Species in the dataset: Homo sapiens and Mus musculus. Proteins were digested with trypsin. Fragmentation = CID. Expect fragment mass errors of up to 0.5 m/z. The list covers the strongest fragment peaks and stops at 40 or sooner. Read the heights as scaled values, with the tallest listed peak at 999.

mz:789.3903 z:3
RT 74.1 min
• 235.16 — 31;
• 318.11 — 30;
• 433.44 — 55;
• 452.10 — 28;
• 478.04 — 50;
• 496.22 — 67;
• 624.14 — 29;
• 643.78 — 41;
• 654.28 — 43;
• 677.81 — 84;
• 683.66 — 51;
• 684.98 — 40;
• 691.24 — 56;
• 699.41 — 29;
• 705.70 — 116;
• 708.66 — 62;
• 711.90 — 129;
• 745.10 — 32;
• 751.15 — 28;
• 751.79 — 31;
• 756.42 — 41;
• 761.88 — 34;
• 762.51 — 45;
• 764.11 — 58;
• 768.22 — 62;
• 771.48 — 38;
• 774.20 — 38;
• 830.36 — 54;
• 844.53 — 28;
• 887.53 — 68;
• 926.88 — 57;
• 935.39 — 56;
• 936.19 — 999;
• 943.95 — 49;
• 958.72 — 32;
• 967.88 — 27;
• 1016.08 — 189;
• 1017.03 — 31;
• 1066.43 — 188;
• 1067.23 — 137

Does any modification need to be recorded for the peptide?
Yes. To report: oxidation on M2, carbamidomethylation on C4 and a TMT 6/10/11-plex tag on K19.

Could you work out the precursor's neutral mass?
2365.149 Da, calculated as (m/z − 1.00728) × 3.

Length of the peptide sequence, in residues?
19 residues in total.

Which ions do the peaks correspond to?
y2 +GK[TMT6plex] 433.44 | y4 +HI 683.66 | y10++ 708.66 | y14++ 887.53 | y15++ +P 936.19 | y16++ +C[Carbamidomethyl] 1016.08 | y16+++ 677.81 | y17++ +T 1066.43 | b2 +SM[Oxidation] 235.16 | b4 +TC[Carbamidomethyl] 496.22 | y17-H2O+++ 705.70

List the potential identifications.
SM[Oxidation]TC[Carbamidomethyl]PSTGLEEDVLFHIGK[TMT6plex] [99%]